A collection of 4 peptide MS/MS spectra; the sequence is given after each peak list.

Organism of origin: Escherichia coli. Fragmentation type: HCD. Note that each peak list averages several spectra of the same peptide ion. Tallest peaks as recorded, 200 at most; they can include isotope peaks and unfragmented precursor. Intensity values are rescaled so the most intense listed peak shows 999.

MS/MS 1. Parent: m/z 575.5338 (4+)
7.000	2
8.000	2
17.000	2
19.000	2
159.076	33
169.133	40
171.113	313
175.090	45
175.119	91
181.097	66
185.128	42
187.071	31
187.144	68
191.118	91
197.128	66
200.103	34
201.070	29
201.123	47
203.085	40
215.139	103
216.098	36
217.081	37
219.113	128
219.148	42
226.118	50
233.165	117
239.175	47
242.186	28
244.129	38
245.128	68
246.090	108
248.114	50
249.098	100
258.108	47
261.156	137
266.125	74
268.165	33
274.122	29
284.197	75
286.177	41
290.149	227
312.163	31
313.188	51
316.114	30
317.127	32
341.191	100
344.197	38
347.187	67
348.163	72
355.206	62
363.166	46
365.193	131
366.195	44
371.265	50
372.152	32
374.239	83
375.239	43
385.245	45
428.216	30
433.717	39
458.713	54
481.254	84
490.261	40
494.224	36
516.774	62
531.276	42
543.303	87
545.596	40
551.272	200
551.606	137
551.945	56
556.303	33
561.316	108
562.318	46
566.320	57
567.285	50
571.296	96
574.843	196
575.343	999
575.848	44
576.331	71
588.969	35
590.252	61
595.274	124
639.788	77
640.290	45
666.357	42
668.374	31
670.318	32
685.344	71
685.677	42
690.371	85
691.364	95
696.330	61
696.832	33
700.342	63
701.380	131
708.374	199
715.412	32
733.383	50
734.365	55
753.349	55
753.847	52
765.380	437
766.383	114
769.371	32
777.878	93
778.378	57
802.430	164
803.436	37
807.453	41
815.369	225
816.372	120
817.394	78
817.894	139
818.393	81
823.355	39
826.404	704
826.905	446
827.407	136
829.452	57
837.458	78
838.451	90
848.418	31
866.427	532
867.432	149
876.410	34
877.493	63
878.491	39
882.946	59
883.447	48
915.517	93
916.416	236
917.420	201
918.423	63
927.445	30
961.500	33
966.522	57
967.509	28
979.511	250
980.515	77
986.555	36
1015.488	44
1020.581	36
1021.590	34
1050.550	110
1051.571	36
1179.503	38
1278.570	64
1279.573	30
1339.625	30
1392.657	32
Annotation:
- y14(2+), 826.40
- y14(2+) 13C, 826.91
- internal AAF, 290.15
- y14(3+), 551.27
- y14-17(2+), 817.89
- y14(3+) 13C, 551.61
- y2, 261.16
- y14(2+) 13C2, 827.41
- b3, 246.09
- y13(2+), 777.88
- y3, 374.24
- y14-17(2+) 13C, 818.39
- y14-18(2+), 817.39
- y18(3+), 685.34
- y15(2+), 882.95
- y13(2+) 13C, 778.38
- y7, 829.45
- y14(3+) 13C2, 551.95
- y12(2+), 734.37
- internal PSK, 313.19
- y15(2+) 13C, 883.45
- y3 13C, 375.24
- y18(3+) 13C, 685.68
- y2-17, 244.13
- y15(3+), 588.97
- y6, 715.41
- y11(2+), 670.32
- y13-17(2+), 769.37
- b4, 317.13
- y11, 1339.63
- internal PSKD, 428.22
- internal MAA, 274.12
Leading candidate: GGMAAFIPSKDEEHNNQVLNK [90%]

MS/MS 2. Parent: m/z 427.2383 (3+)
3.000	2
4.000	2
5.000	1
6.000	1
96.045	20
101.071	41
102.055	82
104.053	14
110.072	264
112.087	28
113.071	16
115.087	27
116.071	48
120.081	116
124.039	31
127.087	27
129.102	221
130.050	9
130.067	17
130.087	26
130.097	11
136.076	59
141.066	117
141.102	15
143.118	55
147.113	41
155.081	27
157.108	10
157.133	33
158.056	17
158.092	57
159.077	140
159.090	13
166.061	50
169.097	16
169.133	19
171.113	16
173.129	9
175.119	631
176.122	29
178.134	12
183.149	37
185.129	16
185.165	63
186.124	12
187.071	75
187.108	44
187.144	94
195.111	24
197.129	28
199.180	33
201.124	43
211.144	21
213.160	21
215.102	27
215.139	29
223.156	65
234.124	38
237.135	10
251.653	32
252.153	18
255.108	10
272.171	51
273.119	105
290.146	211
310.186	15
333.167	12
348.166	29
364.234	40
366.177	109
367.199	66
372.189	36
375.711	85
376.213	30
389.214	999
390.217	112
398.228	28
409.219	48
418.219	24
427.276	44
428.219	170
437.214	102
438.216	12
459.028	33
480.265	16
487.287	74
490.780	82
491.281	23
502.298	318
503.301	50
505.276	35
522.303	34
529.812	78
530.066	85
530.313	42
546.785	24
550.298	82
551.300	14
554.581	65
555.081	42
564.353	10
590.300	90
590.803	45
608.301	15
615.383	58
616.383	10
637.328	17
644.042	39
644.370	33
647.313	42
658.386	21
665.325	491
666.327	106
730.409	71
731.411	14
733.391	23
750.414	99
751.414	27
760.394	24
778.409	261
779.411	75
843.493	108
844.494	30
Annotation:
- y3, 389.21
- y1, 175.12
- b6, 665.33
- y4, 502.30
- immonium H, 110.07
- b7, 778.41
- y2, 290.15
- a2, 159.08
- y3 13C, 390.22
- internal HLD, 366.18
- y7, 843.49
- b6 13C, 666.33
- y2-17, 273.12
- b4, 437.21
- a7, 750.41
- y8(2+), 490.78
- b5, 550.30
- immonium E, 102.06
- b2, 187.07
- b7 13C, 779.41
- y6, 730.41
- internal IV-28, 185.17
- y5, 615.38
- y1-17, 158.09
- y4 13C, 503.30
- a4, 409.22
- internal VD-28, 187.11
- b6-18, 647.31
- internal LHL, 364.23
- y3-17, 372.19
- a5, 522.30
- y4(2+), 251.65
- y7 13C, 844.49
- y1 13C, 176.12
- immonium R-17, 112.09
- internal VD, 215.10
- a7 13C, 751.41
- b7-18, 760.39
- y3(2+), 195.11
- y8(2+) 13C, 491.28
- internal IV, 213.16
- y4(2+) 13C, 252.15
- a6, 637.33
- y6 13C, 731.41
- b5 13C, 551.30
- b6(2+), 333.17
- b4 13C, 438.22
- y5 13C, 616.38
- y1-18, 157.11
Leading candidate: GELHLDIIVDR [99%]

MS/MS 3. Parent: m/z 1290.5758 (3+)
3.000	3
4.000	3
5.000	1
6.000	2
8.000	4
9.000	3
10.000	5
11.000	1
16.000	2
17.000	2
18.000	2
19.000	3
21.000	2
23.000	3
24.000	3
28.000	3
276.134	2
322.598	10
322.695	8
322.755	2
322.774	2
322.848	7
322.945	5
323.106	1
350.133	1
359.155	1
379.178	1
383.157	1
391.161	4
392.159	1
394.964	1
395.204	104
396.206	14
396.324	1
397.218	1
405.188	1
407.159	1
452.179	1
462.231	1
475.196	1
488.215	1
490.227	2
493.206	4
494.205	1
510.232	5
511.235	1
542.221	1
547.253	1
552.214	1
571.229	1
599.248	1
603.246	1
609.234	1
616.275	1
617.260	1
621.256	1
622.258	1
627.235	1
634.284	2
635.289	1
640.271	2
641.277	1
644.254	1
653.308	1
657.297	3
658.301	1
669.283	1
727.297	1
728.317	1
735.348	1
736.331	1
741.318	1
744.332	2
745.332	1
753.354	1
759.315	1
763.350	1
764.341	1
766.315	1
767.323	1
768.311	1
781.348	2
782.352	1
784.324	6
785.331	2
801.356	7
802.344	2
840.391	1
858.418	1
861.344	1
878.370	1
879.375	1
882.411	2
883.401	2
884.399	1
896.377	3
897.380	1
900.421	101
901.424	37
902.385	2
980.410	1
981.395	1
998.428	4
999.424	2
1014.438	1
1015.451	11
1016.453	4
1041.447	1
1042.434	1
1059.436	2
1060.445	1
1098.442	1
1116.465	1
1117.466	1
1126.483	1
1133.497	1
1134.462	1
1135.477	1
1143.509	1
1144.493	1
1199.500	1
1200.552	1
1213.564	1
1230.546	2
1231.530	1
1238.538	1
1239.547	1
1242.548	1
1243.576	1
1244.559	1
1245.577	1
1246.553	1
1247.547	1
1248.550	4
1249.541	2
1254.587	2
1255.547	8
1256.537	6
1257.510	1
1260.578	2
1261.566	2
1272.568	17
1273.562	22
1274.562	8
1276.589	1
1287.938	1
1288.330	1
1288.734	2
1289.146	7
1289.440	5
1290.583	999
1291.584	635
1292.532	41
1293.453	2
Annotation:
- p(3+), 1290.58
- b11 13C, 1273.56
- b11, 1272.57
- b11 13C2, 1274.56
- b11-17, 1255.55
- b11-17 13C, 1256.54
- y9, 998.43
- b3, 391.16
- b8, 896.38
- y9 13C, 999.42
- b9, 1059.44
- b2, 276.13
- b6, 634.28
- b7, 781.35
- b4, 490.23
- b7-18, 763.35
- b9-18, 1041.45
- a4, 462.23
- b5, 547.25
- b8 13C, 897.38
- b6-18, 616.28
- b10, 1116.47
- b8-18, 878.37
- b9 13C, 1060.45
- b18(2+), 1042.43
- b6 13C, 635.29
- b10-18, 1098.44
- b8-18 13C, 879.38
- b7-18 13C, 764.34
- b7 13C, 782.35
- b3 13C, 392.16
- a7, 753.35
- b10 13C, 1117.47
- b6-17, 617.26
- a11, 1244.56
- b20-18(2+), 1133.50
Leading candidate: FQDVGSFDYGRN[Deamidated]YGVVYDVTSWTDVLPEFGGDTY [90%]

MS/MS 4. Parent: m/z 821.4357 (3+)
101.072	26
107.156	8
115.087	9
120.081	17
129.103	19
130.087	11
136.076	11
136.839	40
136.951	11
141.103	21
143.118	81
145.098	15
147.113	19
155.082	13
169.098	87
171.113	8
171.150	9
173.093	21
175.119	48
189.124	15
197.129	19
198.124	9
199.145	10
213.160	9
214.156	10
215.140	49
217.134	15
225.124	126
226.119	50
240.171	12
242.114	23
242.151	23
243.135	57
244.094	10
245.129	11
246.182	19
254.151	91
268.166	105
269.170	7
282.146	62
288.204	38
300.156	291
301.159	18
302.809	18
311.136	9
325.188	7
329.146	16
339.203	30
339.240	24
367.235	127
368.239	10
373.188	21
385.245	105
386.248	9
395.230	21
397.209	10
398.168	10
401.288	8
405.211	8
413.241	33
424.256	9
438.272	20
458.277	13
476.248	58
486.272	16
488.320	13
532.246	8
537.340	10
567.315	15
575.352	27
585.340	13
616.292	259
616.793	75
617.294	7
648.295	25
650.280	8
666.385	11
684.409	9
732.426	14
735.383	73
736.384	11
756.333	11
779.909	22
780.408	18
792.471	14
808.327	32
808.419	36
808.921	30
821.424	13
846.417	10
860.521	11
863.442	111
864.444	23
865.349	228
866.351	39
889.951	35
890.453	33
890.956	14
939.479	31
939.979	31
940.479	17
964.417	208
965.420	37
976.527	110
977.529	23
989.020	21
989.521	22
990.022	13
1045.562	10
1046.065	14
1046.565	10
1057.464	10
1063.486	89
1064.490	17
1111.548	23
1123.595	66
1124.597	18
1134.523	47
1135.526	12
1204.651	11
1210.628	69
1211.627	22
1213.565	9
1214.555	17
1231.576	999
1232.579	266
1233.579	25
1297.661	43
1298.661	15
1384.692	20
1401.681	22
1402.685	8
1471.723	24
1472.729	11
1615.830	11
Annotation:
- y15(2+), 808.42
- y16(2+), 889.95
- y16(2+) 13C, 890.45
- y17(2+), 939.48
- y17(2+) 13C, 939.98
- y15(2+) 13C, 808.92
- immonium Q, 101.07
- y18(2+) 13C, 989.52
- y14(2+), 779.91
- y18(2+), 989.02
- b3, 373.19
- y1, 147.11
- y1-18, 129.10
- y2, 246.18
- y14(2+) 13C, 780.41
- immonium F, 120.08
- y17(2+) 13C2, 940.48
- b4, 486.27
- a2, 217.13
- y16(2+) 13C2, 890.96
- y7, 732.43
- y19(2+) 13C, 1046.07
- a4, 458.28
- y18(2+) 13C2, 990.02
- b5, 585.34
- immonium Y, 136.08
- y1-17, 130.09
- y11, 1204.65
- y15, 1615.83
- b2, 245.13
- y8, 860.52
- y19(2+) 13C2, 1046.57
- y19(2+), 1045.56
- b6, 684.41
Leading candidate: FPQIVVYGPQETQDKGTTQVVK [90%]